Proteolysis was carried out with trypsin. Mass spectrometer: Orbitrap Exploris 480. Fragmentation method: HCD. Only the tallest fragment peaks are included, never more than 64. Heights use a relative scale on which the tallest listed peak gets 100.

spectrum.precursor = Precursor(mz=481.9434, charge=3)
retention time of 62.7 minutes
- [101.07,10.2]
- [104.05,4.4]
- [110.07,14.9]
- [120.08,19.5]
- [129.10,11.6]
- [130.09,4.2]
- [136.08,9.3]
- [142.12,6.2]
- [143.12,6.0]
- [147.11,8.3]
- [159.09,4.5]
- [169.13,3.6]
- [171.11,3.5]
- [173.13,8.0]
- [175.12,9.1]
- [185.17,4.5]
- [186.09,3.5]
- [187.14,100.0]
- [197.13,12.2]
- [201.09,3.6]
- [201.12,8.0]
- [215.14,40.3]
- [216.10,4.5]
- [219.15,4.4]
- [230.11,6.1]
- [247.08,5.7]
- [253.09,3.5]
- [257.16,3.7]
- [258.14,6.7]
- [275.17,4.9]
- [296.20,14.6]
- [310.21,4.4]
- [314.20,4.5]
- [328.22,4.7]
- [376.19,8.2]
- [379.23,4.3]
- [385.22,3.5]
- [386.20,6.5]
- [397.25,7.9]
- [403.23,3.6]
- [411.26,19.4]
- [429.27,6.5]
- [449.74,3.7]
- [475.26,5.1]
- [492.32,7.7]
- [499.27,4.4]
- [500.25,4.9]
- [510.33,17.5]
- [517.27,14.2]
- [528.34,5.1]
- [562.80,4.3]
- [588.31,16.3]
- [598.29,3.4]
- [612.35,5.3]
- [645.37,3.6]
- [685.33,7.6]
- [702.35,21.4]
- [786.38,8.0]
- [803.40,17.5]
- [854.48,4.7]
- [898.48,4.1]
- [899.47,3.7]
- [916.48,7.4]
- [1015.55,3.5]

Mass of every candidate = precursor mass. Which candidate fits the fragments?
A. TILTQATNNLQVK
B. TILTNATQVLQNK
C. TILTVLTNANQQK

Candidate C: TILTVLTNANQQK. Tally of matched b and y ions: 5 for A, 5 for B and 13 for C.

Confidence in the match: 99%
Identified fragments:
147.11,y1
275.17,y2
403.23,y3
517.27,y4
588.31,y5
702.35,y6
803.40,y7
916.48,y8
1015.55,y9
215.14,b2
328.22,b3
429.27,b4
528.34,b5
129.10,y1-H2O
130.09,y1-NH3
257.16,y2-H2O
258.14,y2-NH3
385.22,y3-H2O
386.20,y3-NH3
500.25,y4-NH3
685.33,y6-NH3
786.38,y7-NH3
898.48,y8-H2O
449.74,y8-H2O(2+)
499.27,y9-H2O(2+)
197.13,b2-H2O
310.21,b3-H2O
411.26,b4-H2O
510.33,b5-H2O
187.14,a2
173.13,internal TV-CO
186.09,internal NA
201.12,internal TV
216.10,internal TN
296.20,internal LTV-H2O
314.20,internal LTV
101.07,imm Q